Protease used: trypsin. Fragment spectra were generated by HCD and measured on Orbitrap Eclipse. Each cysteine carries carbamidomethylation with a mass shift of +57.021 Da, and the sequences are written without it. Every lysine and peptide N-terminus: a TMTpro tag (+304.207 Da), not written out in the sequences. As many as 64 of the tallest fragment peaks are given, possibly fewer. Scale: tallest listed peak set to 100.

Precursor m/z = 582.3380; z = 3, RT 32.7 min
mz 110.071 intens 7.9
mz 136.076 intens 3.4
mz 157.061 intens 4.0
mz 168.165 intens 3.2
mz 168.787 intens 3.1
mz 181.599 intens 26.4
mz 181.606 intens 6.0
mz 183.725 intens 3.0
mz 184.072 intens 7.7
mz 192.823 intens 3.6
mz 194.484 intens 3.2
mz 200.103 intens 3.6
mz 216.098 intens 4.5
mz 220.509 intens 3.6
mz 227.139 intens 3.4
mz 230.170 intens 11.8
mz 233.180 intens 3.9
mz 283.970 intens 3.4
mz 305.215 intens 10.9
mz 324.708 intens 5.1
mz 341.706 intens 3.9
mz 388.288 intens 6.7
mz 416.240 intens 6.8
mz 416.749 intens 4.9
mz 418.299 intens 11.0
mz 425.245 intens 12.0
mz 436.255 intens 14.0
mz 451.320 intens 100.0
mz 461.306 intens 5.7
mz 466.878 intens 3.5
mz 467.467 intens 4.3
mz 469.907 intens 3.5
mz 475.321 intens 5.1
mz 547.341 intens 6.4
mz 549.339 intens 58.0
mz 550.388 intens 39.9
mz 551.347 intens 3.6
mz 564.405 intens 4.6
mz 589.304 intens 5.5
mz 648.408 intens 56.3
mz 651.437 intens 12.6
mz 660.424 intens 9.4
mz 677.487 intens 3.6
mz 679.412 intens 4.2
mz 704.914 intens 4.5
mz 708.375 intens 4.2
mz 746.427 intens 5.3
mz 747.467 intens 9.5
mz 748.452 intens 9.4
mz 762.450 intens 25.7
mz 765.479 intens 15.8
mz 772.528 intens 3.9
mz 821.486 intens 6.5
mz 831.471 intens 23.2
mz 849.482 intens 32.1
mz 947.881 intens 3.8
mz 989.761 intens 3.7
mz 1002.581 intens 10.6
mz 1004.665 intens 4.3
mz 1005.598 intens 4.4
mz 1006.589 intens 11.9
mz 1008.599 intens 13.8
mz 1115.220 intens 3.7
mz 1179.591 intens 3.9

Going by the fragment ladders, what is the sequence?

The neutral mass calculated from the precursor m/z 582.3380 and charge 3+ is 1743.992 Da.

y series, read from the C-terminus, beginning at water plus a proton (19.018):
y1 451.320: +432.302 = K(+304.21)
y2 550.388: +99.068 = V
y3 651.437: +101.049 = T
y4 765.479: +114.042 = N
Final y -> MH+: 979.52 = an unassigned stretch

b ions, from the N-terminus, starting at a proton (1.007):
b1 436.255: +435.248 = M with the terminal +304.21
b2 549.339: +113.084 = L/I
b3 648.408: +99.069 = V
b4 762.450: +114.042 = N
b5 849.482: +87.032 = S

From b 849.482, y 765.479 and the neutral mass: 131.05 = M

Matched to MLVNSMNTVK, 1743.987 Da calc. The ladders do not distinguish L from I.

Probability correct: 99%
Fragment annotation: 216.098 = internal NT, 305.215 = tag ion, 436.255 = b1, 451.320 = y1, 549.339 = b2, 550.388 = y2, 648.408 = b3, 651.437 = y3, 747.467 = y4-H2O, 748.452 = y4-NH3, 762.450 = b4, 765.479 = y4, 821.486 = a5, 831.471 = b5-H2O, 849.482 = b5